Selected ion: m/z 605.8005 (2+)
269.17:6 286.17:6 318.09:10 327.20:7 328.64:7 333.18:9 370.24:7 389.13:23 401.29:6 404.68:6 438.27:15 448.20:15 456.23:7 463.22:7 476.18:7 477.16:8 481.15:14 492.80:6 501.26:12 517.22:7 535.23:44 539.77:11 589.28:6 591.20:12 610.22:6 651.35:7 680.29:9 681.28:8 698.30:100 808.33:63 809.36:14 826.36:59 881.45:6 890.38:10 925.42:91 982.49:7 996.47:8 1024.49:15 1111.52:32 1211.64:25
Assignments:
y6	698.30
y8	925.42
y7	826.36
y5	535.23
y10	1111.52
int. SDDA	389.13
y4	448.20
y9	1024.49
int. YSDD	481.15
int. SDD	318.09
y3	333.18
y6-H2O	680.29
y8²⁺	463.22
y5-H2O	517.22
int. VVQ	327.20
y7-H2O²⁺	404.68
b3	286.17
ID: VSVVQYSDDAK, very high, 99%
Formula: C52H83N13O20
Monoisotopic mass: 1209.5877 Da
Precursor mass error: -1.1 ppm
Observed mass: 1209.586 Da

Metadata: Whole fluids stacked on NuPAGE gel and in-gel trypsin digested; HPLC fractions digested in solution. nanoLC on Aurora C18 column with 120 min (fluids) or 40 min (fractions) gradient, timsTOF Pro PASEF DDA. Protease for the digest: trypsin. Which instrument? timsTOF Pro.